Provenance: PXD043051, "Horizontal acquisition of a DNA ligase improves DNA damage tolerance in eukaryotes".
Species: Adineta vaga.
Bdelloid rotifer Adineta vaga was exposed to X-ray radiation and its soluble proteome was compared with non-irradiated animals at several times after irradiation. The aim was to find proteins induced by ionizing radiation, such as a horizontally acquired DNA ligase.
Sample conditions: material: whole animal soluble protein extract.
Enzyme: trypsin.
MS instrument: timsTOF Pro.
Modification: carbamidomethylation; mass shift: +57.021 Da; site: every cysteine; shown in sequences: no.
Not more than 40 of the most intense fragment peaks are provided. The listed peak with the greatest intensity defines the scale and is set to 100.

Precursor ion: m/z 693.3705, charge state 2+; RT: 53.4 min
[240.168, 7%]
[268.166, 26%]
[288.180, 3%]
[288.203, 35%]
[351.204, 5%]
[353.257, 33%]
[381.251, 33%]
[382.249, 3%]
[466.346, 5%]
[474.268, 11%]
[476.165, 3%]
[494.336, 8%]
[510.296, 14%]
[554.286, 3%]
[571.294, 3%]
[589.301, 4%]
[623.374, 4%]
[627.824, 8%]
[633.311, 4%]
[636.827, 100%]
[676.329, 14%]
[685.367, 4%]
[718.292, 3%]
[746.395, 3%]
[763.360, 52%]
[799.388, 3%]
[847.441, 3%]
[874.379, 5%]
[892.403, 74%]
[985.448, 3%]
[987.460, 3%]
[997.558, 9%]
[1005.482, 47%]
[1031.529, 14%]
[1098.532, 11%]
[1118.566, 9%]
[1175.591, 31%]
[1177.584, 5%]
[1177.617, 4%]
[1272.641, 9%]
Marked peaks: {"288.203": "y2+", "474.268": "y4+", "589.301": "y5+", "676.329": "y6+", "763.360": "y7+", "892.403": "y8+", "1005.482": "y9+", "1118.566": "y10+", "1175.591": "y11+", "1272.641": "y12+", "636.827": "y12++", "268.166": "b3+", "381.251": "b4+", "494.336": "b5+", "623.374": "b6+", "1098.532": "b11+", "627.824": "y12-H2O++", "240.168": "a3+", "353.257": "a4+", "510.296": "internal PGLIE"}
Matches:
#1 IPGLIESSDADLR 99%
Calculated mass: 1384.7198 Da
Intensity explained: 85%
Bond coverage: 10 of 12